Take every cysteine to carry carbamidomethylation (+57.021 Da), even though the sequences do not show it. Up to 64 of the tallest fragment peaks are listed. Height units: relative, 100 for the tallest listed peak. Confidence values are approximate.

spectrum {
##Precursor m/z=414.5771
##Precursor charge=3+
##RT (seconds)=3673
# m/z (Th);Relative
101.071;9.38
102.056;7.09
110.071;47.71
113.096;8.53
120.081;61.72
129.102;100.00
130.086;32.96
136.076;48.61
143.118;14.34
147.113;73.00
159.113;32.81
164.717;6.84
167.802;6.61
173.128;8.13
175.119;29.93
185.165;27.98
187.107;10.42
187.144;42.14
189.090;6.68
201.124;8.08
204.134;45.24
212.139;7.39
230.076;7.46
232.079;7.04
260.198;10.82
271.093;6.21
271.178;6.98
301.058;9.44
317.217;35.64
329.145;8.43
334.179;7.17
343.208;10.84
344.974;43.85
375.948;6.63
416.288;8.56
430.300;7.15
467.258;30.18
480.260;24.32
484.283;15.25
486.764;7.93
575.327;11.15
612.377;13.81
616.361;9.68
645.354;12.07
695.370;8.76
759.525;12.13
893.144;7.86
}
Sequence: KLQNLNDVLGK
Confidence in the match: secure
Modified residues: none
Molecular formula: C54H96N16O17
Calculated mass: 1240.7139 Da
Precursor mass error: -3.6 ppm
Share of listed intensity explained: 43%
Bond coverage: 6 of 10
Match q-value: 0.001
From protein: ATPase family AAA domain-containing protein 5 (Atad5, Q4QY64)
Residues the ladder does not order: K1-N4, N6-D7
Labelled peaks:
101.071	imm. Q
129.102	y1-H2O
130.086	y1-NH3
147.113	y1
159.113	y3²⁺
187.107	y2-NH3
204.134	y2
317.217	y3
329.145	int. NDV
416.288	y4
467.258	b4-NH3
484.283	b4
645.354	y6

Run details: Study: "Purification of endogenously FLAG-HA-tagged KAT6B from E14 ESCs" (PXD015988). The sample was taken from Mus musculus. Sample conditions: strain: E14 embryonic stem cells; material: nuclear extract; genotype: endogenous N-terminal FLAG-HA-tagged Kat6b; treatment: FLAG affinity purification, bait KAT6B; extract: anti-FLAG pull-down eluate, in-gel trypsin digest. The sample was digested using trypsin. The fragmentation method was HCD, and the measurements were made on Orbitrap Fusion Lumos.